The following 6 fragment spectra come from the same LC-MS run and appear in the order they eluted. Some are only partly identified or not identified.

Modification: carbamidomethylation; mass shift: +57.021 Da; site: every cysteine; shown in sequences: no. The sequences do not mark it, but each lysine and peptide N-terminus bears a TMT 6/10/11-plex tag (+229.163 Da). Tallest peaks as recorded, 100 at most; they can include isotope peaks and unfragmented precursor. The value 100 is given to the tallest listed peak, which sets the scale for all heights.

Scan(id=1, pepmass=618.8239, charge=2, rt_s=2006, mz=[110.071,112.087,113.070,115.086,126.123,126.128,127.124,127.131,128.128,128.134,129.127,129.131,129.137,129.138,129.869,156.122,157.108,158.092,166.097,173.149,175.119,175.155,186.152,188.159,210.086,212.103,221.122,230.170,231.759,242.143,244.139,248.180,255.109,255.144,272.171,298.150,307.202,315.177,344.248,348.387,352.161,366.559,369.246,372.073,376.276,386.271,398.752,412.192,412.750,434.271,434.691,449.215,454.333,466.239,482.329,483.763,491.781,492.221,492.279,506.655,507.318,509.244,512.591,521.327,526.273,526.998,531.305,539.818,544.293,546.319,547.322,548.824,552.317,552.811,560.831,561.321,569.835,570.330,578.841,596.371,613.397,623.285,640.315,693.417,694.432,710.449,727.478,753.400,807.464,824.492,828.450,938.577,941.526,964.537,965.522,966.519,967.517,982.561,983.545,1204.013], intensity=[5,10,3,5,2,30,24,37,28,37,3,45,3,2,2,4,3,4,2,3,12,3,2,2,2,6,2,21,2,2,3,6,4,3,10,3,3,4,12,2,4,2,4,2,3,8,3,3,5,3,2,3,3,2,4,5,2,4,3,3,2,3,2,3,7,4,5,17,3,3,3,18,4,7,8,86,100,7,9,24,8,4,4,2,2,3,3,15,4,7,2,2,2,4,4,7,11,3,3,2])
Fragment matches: 175.119 y1, 386.271 b1, 613.397 b3, 710.449 b4, 824.492 b5, 412.750 b5 2+, 157.108 y1-H2O, 158.092 y1-NH3, 244.139 y2-H3PO4, 315.177 y3-H3PO4, 526.273 y5-H3PO4, 640.315 y6-H3PO4, 753.400 y7-H3PO4, 482.329 b2-NH3, 596.371 b3-NH3, 693.417 b4-NH3, 807.464 b5-NH3, 569.835 prec-H3PO4 2+, 112.087 imm. R-NH3, 230.170 intact tag, 126.123 reporter ion, 126.128 reporter ion, 127.124 reporter ion, 127.131 reporter ion, 128.128 reporter ion, 128.134 reporter ion, 129.127 reporter ion, 129.131 reporter ion, 129.137 reporter ion, 129.138 reporter ion
Call: RLNPNAS(ph)R
Estimated probability: 0.99
Other contenders: nothing close
Precursor mass error: -0.5 ppm

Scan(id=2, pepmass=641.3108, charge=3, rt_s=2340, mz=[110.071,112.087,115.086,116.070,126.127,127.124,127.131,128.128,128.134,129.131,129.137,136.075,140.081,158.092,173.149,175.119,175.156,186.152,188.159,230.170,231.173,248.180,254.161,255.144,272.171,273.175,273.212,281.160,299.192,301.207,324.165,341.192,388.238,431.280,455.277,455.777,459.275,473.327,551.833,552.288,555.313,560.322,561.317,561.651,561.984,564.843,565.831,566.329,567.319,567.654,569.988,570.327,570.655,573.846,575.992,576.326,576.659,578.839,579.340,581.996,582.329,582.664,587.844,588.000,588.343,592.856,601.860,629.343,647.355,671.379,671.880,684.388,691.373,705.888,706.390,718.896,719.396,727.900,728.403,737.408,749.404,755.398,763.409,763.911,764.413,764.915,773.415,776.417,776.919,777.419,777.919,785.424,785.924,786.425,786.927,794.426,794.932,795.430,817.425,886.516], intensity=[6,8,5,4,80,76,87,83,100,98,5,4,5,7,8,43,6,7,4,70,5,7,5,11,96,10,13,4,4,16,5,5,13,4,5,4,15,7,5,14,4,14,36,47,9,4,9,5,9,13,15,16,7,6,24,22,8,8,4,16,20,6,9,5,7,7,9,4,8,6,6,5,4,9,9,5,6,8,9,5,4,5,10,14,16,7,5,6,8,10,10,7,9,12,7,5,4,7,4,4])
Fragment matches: 175.119 y1, 272.171 y2, 301.207 b1, 388.238 b2, 459.275 b3, 560.322 b4, 647.355 b5, 158.092 y1-NH3, 254.161 y2-H2O, 255.144 y2-NH3, 341.192 y3-H3PO4, 552.288 y5-H3PO4, 455.277 y6-H3PO4 2+, 629.343 b5-H2O, 817.425 b7-H3PO4, 587.844 b8-H3PO4 2+, 273.212 a1, 431.280 a3, 112.087 imm. R-NH3, 230.170 intact tag, 126.127 reporter ion, 127.124 reporter ion, 127.131 reporter ion, 128.128 reporter ion, 128.134 reporter ion, 129.131 reporter ion, 129.137 reporter ion, 231.173 intact tag isotope, 273.175 y2 isotope, 455.777 y6-H3PO4 2+ isotope, 588.343 b8-H3PO4 2+ isotope
Call: ASATSTS(ph)KPNS(ph)PR
Estimated probability: 0.90
Other contenders: ASATST(ph)SKPNS(ph)PR (prob. 0.05)
Precursor mass error: -0.4 ppm

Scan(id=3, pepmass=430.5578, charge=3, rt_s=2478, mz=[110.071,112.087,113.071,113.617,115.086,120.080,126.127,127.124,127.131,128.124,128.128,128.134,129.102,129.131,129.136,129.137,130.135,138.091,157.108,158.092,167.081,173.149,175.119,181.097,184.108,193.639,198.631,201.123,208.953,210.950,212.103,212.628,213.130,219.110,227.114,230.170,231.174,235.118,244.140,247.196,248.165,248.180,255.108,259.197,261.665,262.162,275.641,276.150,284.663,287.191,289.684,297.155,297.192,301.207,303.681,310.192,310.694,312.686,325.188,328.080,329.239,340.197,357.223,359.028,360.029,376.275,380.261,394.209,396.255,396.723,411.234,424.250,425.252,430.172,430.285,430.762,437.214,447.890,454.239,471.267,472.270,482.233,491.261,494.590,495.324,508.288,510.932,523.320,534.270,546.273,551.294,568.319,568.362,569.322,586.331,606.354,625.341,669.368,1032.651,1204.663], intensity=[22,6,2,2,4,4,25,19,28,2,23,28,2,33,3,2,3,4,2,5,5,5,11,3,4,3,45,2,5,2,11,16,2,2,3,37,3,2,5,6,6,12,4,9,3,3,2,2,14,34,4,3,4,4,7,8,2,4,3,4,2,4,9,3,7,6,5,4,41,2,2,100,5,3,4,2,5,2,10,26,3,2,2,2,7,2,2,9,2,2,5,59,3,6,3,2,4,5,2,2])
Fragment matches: 175.119 y1, 287.191 b1, 424.250 b2, 212.628 b2 2+, 523.320 b3, 262.162 b3 2+, 312.686 b4 2+, 157.108 y1-H2O, 158.092 y1-NH3, 244.140 y2-H3PO4, 357.223 y3-H3PO4, 471.267 y4-H3PO4, 568.319 y5-H3PO4, 284.663 y5-H3PO4 2+, 669.368 y6-H3PO4, 606.354 b4-H2O, 303.681 b4-H2O 2+, 259.197 a1, 396.255 a2, 495.324 a3, 184.108 internal PN-CO, 201.123 internal VT, 212.103 internal PN, 325.188 internal PNL, 110.071 imm. H, 112.087 imm. R-NH3, 230.170 intact tag, 126.127 reporter ion, 127.124 reporter ion, 127.131 reporter ion, 128.124 reporter ion, 128.128 reporter ion, 128.134 reporter ion, 129.131 reporter ion, 129.136 reporter ion, 129.137 reporter ion, 130.135 reporter ion, 213.130 b2 2+ isotope, 231.174 intact tag isotope, 425.252 b2 isotope, 472.270 y4-H3PO4 isotope, 569.322 y5-H3PO4 isotope
Call: GHVTPNLS(ph)R
Estimated probability: 0.99
Other contenders: nothing close
Precursor mass error: +1.8 ppm

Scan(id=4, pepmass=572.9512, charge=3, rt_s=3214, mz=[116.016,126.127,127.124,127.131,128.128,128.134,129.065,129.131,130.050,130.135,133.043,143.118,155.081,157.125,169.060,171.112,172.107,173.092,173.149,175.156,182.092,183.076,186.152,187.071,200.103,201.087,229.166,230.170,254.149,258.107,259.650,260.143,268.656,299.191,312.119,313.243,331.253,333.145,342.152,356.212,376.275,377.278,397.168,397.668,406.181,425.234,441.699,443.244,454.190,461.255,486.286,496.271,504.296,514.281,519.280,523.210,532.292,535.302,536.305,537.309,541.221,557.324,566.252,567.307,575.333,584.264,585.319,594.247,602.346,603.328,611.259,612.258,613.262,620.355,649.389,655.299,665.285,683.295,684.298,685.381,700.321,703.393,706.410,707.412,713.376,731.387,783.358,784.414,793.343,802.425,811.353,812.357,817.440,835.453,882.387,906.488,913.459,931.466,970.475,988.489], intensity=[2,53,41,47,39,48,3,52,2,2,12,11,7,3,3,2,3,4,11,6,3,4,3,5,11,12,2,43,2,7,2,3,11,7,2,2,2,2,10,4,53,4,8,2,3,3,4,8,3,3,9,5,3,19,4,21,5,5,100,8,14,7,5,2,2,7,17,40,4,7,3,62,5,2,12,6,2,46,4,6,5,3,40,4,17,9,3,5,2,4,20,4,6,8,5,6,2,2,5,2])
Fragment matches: 376.275 y1, 536.305 y2, 268.656 y2 2+, 649.389 y3, 706.410 y4, 835.453 y5, 906.488 y6, 397.168 b1, 454.190 b2, 541.221 b3, 612.258 b4, 683.295 b5, 811.353 b6, 882.387 b7, 519.280 y2-NH3, 260.143 y2-NH3 2+, 817.440 y5-H2O, 356.212 b2-H3PO4, 443.244 b3-H3PO4, 523.210 b3-H2O, 514.281 b4-H3PO4, 594.247 b4-H2O, 585.319 b5-H3PO4, 665.285 b5-H2O, 713.376 b6-H3PO4, 793.343 b6-H2O, 784.414 b7-H3PO4, 913.459 b8-H3PO4, 970.475 b9-H3PO4, 584.264 a4, 655.299 a5, 783.358 a6, 143.118 internal GL-CO, 169.060 internal EG-H2O, 171.112 internal GL, 172.107 internal AQ-CO, 173.092 internal AE-CO, 183.076 internal AE-H2O, 187.071 internal EG, 200.103 internal AQ, 201.087 internal AE, 258.107 internal AEG, 133.043 imm. C(cam), 230.170 intact tag, 126.127 reporter ion, 127.124 reporter ion, 127.131 reporter ion, 128.128 reporter ion, 128.134 reporter ion, 129.131 reporter ion, 130.135 reporter ion, 377.278 y1 isotope, 537.309 y2 isotope, 613.262 b4 isotope, 684.298 b5 isotope, 707.412 y4 isotope, 812.357 b6 isotope
Call: S(ph)GSAAQAEGLCK
Estimated probability: 0.99
Other contenders: nothing close
Precursor mass error: -0.1 ppm

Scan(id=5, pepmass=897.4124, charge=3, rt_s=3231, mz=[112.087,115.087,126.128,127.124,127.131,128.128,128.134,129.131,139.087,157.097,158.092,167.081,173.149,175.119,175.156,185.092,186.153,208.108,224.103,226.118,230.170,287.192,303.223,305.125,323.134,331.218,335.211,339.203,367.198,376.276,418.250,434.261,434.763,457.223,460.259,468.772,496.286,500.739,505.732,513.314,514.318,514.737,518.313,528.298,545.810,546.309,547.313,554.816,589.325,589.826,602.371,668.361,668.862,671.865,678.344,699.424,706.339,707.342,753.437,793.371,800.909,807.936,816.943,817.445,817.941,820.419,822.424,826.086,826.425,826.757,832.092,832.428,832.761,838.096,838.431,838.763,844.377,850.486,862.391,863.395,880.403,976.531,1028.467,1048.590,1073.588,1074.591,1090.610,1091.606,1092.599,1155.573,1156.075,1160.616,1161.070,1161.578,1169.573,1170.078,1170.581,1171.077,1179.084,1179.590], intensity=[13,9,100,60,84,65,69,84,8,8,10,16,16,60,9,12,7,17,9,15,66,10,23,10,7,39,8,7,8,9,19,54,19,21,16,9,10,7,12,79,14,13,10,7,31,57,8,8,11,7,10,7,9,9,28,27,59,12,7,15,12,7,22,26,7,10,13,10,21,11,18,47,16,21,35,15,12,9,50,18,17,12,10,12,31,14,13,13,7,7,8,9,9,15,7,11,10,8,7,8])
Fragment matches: 175.119 y1, 513.314 y4, 335.211 y5 2+, 434.261 y7 2+, 331.218 b1, 418.250 b2, 546.309 b3, 706.339 b4, 793.371 b5, 158.092 y1-NH3, 496.286 y4-NH3, 753.437 y6-NH3, 850.486 y7-NH3, 468.772 y8-H3PO4 2+, 1090.610 y10-H3PO4, 545.810 y10-H3PO4 2+, 589.325 y11-H3PO4 2+, 668.361 y13-H3PO4 2+, 816.943 y16-H3PO4 2+, 528.298 b3-H2O, 862.391 b6-H3PO4, 303.223 a1, 518.313 a3, 678.344 a4, 157.097 internal PS-CO, 167.081 internal PS-H2O, 185.092 internal PS, 226.118 internal PQ, 339.203 internal PQI, 112.087 imm. R-NH3, 230.170 intact tag, 126.128 reporter ion, 127.124 reporter ion, 127.131 reporter ion, 128.128 reporter ion, 128.134 reporter ion, 129.131 reporter ion, 434.763 y7 2+ isotope, 514.318 y4 isotope, 547.313 b3 isotope, 589.826 y11-H3PO4 2+ isotope, 668.862 y13-H3PO4 2+ isotope, 707.342 b4 isotope, 817.445 y16-H3PO4 2+ isotope, 817.941 y16-H3PO4 2+ 2nd isotope, 863.395 b6-H3PO4 isotope, 1091.606 y10-H3PO4 isotope
Call: TSQCSS(ph)PSLSASPGS(ph)PTRPQIR
Estimated probability: 0.35
Other contenders: TSQCSS(ph)PSLSAS(ph)PGSPTRPQIR (prob. 0.30); TSQCSSPS(ph)LSASPGS(ph)PTRPQIR (prob. 0.15); TSQCSSPS(ph)LSAS(ph)PGSPTRPQIR (prob. 0.10)

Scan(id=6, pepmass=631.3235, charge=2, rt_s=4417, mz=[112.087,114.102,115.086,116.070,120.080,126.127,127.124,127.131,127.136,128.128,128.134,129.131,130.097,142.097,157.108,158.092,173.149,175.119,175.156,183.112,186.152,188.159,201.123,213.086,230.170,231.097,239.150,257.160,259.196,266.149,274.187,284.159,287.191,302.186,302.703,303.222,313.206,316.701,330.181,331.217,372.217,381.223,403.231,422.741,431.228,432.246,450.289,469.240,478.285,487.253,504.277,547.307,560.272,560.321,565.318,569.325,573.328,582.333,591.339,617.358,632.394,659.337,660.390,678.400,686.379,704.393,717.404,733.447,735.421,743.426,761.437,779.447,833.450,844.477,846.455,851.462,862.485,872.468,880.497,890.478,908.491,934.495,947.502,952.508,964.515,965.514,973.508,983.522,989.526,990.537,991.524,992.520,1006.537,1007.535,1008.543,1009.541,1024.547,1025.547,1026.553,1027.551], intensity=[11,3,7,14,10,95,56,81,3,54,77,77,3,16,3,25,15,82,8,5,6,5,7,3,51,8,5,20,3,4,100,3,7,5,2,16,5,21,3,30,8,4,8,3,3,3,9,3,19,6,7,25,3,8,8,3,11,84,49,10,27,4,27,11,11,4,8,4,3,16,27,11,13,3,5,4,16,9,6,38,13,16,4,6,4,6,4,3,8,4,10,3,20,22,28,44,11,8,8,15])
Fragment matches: 175.119 y1, 274.187 y2, 403.231 y3, 504.277 y4, 617.358 y5, 331.217 b1, 478.285 b2, 157.108 y1-H2O, 158.092 y1-NH3, 257.160 y2-NH3, 487.253 y4-NH3, 686.379 y6-H3PO4, 833.450 y7-H3PO4, 547.307 b3-H3PO4, 660.390 b4-H3PO4, 761.437 b5-H3PO4, 890.478 b6-H3PO4, 303.222 a1, 450.289 a2, 582.333 prec-H3PO4 2+, 213.086 internal TE-H2O, 231.097 internal TE, 112.087 imm. R-NH3, 120.080 imm. F, 230.170 intact tag, 126.127 reporter ion, 127.124 reporter ion, 127.131 reporter ion, 127.136 reporter ion, 128.128 reporter ion, 128.134 reporter ion, 129.131 reporter ion
Call: TFS(ph)LTEVR
Estimated probability: 0.95
Other contenders: nothing close
Precursor mass error: +0.5 ppm

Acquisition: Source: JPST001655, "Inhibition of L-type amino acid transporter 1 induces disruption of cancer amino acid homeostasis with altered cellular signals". Derived from Homo sapiens. Sample conditions: material: biliary tract cancer cells; strain: KKU-100; time: 15 min; extract: Fe(III)-IMAC phosphopeptide enrichment. enzyme=trypsin. Acquisition instrument: Q Exactive.